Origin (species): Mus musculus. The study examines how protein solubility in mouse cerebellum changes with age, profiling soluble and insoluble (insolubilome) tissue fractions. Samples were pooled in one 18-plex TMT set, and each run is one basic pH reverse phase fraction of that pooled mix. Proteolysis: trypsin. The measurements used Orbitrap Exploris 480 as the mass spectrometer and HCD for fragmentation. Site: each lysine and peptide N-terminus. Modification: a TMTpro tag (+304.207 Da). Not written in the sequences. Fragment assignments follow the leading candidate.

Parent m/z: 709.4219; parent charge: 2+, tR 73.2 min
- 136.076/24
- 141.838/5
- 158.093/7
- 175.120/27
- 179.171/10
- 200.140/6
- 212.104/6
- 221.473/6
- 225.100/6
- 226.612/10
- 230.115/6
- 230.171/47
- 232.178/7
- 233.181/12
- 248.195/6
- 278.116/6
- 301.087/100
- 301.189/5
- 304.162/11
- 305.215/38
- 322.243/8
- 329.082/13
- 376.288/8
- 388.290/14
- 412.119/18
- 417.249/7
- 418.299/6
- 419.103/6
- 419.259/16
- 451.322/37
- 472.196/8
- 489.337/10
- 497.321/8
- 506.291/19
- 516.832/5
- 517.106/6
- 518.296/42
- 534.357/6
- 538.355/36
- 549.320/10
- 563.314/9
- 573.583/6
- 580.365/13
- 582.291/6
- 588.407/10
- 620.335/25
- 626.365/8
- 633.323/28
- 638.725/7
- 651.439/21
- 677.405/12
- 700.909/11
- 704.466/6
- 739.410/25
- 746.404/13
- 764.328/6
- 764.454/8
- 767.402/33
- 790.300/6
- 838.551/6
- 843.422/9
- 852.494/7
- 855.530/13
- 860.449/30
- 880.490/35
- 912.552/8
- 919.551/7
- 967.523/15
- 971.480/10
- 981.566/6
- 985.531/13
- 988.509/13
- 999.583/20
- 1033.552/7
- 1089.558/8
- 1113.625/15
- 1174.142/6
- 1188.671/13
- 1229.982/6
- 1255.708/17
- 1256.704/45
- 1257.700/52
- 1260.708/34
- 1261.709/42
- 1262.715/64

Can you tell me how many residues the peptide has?
8 amino acid residues.

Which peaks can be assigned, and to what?
intact tag at 305.215 | b1 at 419.259 | y1 at 451.322 | b2 at 506.291 | y2 at 538.355 | b3 at 563.314 | b4 at 620.335 | y3 at 651.439 | prec-NH3²⁺ at 700.909 | a5 at 739.410 | b5 at 767.402 | a6 at 852.494 | y5 at 855.530 | b6 at 880.490 | y6 at 912.552 | b7 at 967.523 | y7-H2O at 981.566 | y7 at 999.583

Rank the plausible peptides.
NSGGFLSK
P(correct): 99%

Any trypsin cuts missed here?
Missed sites: 0.

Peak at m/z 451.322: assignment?
The signal at m/z 451.322 is annotated y1: the last residue (K), charge 1+.

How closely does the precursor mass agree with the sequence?
Calculated m/z: 709.4184; error: +5.0 ppm.

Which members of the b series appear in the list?
b1, b2, b3, b4, b5, b6 and b7.